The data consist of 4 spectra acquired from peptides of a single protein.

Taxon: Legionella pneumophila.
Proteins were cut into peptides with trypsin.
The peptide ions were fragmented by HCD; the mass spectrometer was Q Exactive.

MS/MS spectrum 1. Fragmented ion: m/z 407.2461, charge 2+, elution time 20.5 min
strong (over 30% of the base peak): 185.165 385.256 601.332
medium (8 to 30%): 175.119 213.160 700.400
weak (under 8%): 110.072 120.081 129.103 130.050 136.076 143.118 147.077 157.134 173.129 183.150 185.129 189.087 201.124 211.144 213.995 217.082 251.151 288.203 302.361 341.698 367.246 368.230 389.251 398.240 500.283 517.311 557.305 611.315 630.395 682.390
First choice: LVTDPLR (confidence 0.99)
What each peak is: 173.129 int VT-CO, 175.119 y(1), 183.150 int PL-CO, 185.165 a(2), 189.087 int TD-CO, 201.124 int VT, 211.144 int PL, 213.160 b(2), 217.082 int TD, 288.203 y(2), 341.698 y(6)-H2O(2+), 367.246 y(3)-H2O, 368.230 y(3)-NH3, 385.256 y(3), 398.240 precursor-H2O(2+), 500.283 y(4), 601.332 y(5), 682.390 y(6)-H2O, 700.400 y(6)

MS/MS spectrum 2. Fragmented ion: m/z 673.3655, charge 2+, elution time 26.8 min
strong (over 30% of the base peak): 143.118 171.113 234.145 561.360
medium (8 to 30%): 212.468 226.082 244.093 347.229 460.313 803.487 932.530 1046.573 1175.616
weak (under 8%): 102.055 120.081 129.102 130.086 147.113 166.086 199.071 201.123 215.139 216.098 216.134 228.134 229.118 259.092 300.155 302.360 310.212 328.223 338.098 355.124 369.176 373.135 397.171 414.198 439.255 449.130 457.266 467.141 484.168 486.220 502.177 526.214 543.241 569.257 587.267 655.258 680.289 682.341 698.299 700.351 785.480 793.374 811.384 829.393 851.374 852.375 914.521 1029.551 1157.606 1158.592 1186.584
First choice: AVENEEITLISK (confidence 0.99)
What each peak is: 102.055 imm E, 129.102 y(1)-H2O, 130.086 y(1)-NH3, 143.118 a(2), 147.113 y(1), 171.113 b(2), 201.123 int IS, 215.139 int IT, 216.098 int EN-CO, 216.134 y(2)-H2O, 226.082 int EN-H2O, 229.118 int VE, 234.145 y(2), 244.093 int EN, 259.092 int EE, 300.155 b(3), 310.212 int ITL-H2O, 328.223 int ITL, 347.229 y(3), 355.124 int ENE-H2O, 373.135 int ENE, 397.171 b(4)-NH3, 414.198 b(4), 457.266 int EITL, 460.313 y(4), 486.220 int NEEI, 502.177 int ENEE, 526.214 b(5)-NH3, 543.241 b(5), 561.360 y(5), 655.258 b(6)-NH3, 785.480 y(7)-H2O, 803.487 y(7), 914.521 y(8)-H2O, 932.530 y(8), 1029.551 y(9)-NH3, 1046.573 y(9), 1157.606 y(10)-H2O, 1158.592 y(10)-NH3, 1175.616 y(10)

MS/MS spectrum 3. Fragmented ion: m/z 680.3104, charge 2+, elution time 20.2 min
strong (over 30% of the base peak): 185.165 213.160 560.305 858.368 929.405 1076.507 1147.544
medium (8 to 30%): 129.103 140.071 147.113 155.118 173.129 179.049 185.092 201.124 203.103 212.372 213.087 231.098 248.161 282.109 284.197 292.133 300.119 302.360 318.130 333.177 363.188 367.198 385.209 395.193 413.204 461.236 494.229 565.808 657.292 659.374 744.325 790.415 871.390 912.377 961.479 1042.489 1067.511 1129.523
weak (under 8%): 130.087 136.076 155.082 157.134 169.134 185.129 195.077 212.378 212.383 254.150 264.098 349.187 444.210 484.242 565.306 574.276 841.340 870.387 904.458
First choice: ETSIANSYMDTK (confidence 0.99)
What each peak is: 129.103 y(1)-H2O, 130.087 y(1)-NH3, 136.076 imm Y, 147.113 y(1), 203.103 a(2), 213.087 b(2)-H2O, 231.098 b(2), 248.161 y(2), 300.119 b(3)-H2O, 318.130 b(3), 363.188 y(3), 413.204 b(4)-H2O, 484.242 b(5)-H2O, 494.229 y(4), 657.292 y(5), 744.325 y(6), 841.340 y(7)-NH3, 858.368 y(7), 912.377 y(8)-NH3, 929.405 y(8), 1042.489 y(9), 1129.523 y(10)

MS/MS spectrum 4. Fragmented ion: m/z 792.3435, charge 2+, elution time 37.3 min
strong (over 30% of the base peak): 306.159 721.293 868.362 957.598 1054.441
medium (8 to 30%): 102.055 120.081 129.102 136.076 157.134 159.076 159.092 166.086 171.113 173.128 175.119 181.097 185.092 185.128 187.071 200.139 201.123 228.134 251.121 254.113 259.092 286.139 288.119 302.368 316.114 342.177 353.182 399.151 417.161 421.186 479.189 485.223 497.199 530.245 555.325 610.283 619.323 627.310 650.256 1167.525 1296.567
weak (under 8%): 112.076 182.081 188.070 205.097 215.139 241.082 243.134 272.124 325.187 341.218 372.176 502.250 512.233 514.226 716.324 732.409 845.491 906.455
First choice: TGEELWFANDDMR (confidence 0.99)
What each peak is: 102.055 imm E, 120.081 imm F, 159.076 b(2), 159.092 imm W, 175.119 y(1), 187.071 int GE, 215.139 int EL-CO, 241.082 int EE-H2O, 243.134 int EL, 259.092 int EE, 288.119 b(3), 306.159 y(2), 316.114 int GEE, 372.176 int EEL, 399.151 b(4)-H2O, 417.161 b(4), 421.186 y(3), 502.250 a(5), 512.233 b(5)-H2O, 530.245 b(5), 650.256 y(5), 716.324 b(6), 721.293 y(6), 868.362 y(7), 1054.441 y(8), 1167.525 y(9), 1296.567 y(10)

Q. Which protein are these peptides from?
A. Type 4 coupling protein DotL (dotL, Q5ZYC6).

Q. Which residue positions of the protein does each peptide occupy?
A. TGEELWFANDDMR (114-126), LVTDPLR (305-311), ETSIANSYMDTK (524-535), AVENEEITLISK (622-633).

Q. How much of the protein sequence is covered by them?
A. 6%, that is 44 of 783 residues.